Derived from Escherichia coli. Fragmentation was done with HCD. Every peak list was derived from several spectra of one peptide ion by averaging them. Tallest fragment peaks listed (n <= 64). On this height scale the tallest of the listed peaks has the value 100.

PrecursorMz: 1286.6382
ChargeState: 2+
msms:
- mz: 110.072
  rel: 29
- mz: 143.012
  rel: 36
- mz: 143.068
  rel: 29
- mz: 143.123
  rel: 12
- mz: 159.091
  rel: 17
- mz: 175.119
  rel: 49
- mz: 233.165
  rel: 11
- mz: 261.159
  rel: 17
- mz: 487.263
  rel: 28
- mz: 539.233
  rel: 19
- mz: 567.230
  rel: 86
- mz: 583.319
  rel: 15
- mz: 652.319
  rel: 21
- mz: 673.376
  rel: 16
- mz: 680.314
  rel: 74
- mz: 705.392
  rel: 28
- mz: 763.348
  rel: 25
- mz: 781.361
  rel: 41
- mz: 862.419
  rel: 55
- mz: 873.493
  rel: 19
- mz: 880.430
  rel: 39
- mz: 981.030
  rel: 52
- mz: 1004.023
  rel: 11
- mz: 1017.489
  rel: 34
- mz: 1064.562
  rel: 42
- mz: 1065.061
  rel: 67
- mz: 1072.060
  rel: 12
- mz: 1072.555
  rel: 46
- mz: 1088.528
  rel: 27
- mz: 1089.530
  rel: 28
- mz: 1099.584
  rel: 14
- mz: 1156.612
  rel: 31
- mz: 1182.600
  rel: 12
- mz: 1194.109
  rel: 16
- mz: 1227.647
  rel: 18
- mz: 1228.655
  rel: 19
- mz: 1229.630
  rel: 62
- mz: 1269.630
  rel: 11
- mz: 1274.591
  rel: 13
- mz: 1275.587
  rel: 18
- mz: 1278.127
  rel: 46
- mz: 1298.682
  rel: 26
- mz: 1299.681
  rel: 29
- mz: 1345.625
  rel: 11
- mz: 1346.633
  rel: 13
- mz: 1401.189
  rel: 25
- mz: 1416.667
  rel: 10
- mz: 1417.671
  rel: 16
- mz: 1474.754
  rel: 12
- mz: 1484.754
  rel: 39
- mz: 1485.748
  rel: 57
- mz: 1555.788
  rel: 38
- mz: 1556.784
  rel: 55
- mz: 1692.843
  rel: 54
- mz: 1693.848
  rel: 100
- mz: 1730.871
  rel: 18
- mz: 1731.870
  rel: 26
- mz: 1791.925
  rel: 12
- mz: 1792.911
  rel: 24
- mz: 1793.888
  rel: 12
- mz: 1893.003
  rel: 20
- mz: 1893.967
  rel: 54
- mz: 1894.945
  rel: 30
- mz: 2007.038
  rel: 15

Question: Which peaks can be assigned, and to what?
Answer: 175.119 y_1, 673.376 y_5, 873.493 y_7, 1099.584 y_9, 1156.612 y_10, 1227.647 y_11, 1298.682 y_12, 1484.754 y_14, 1555.788 y_15, 1692.843 y_16, 1791.925 y_17, 1072.060 y_20^2+, 567.230 b_5, 680.314 b_6, 781.361 b_7, 880.430 b_8, 1017.489 b_9, 1088.528 b_10, 1274.591 b_12, 1345.625 b_13, 1416.667 b_14, 763.348 b_7-H2O, 862.419 b_8-H2O, 539.233 a_5, 652.319 a_6, 1278.127 precursor-NH3^2+, 110.072 imm H, 159.091 imm W, 1089.530 b_10 isotope, 1228.655 y_11 isotope, 1275.587 b_12 isotope, 1299.681 y_12 isotope, 1346.633 b_13 isotope, 1417.671 b_14 isotope, 1485.748 y_14 isotope, 1556.784 y_15 isotope, 1693.848 y_16 isotope, 1792.911 y_17 isotope, 1793.888 y_17 2nd isotope

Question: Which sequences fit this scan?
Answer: DAGWHITVHAGEAAGPESIWQAIR
Assignment confidence: 99%
Next best: -

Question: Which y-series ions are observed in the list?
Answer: y1, y5, y7, y9, y10, y11, y12, y14, y15, y16, y17 and y20.

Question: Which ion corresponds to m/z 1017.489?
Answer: The signal at m/z 1017.489 is annotated b_9: the first 9 residues (DAGWHITVH), charge 1+.

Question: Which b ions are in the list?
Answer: b5, b6, b7, b8, b9, b10, b12, b13 and b14.